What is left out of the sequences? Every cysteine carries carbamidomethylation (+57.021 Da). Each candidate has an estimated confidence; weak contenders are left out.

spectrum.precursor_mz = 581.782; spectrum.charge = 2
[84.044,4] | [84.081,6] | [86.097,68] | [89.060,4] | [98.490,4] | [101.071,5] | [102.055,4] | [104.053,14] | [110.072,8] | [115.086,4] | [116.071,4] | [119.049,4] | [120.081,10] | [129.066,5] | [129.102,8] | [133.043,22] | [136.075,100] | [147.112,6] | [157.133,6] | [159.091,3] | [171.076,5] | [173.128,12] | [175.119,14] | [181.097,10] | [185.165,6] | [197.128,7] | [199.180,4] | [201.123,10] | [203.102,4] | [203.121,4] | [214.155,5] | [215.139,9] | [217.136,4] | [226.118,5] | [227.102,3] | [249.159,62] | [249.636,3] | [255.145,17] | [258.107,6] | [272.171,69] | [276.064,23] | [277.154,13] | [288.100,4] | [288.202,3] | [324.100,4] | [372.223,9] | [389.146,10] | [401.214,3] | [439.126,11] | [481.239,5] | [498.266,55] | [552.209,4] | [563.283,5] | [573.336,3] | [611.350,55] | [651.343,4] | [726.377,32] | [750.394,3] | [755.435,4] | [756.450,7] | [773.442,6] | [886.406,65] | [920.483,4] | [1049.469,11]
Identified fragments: {"immonium E-H2O": 84.044, "immonium L/I": 86.097, "immonium E": 102.055, "immonium C(cam)": 133.043, "immonium Y": 136.075, "y1": 175.119, "PE internal": 227.102, "a2": 249.159, "y4^2": 249.636, "y2-NH3": 255.145, "y2": 272.171, "CD internal": 276.064, "b2": 277.154, "YC internal": 324.100, "CDL internal": 389.146, "y3": 401.214, "YCD internal": 439.126, "y4-NH3": 481.239, "y4": 498.266, "b4": 552.209, "y5": 611.350, "y6": 726.377, "y7": 886.406, "y8": 1049.469}
Likeliest peptide: LYCDLPEPR (prob. 0.99)
Modifications: only the fixed ones | Formula: C51H79N13O16S | Calculated monoisotopic mass: 1161.5488 Da | Explained intensity: 74% | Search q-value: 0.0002 | Neutral mass: 1161.549 Da | Termini: one end was not made by the enzyme | Stretches of unproven order: none

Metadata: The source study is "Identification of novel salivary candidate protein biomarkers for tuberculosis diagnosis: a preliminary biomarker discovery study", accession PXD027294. Source species: Homo sapiens. Recorded for this sample: material: saliva. The enzyme used for digestion was trypsin. Instrument: Q Exactive (fragmentation by HCD).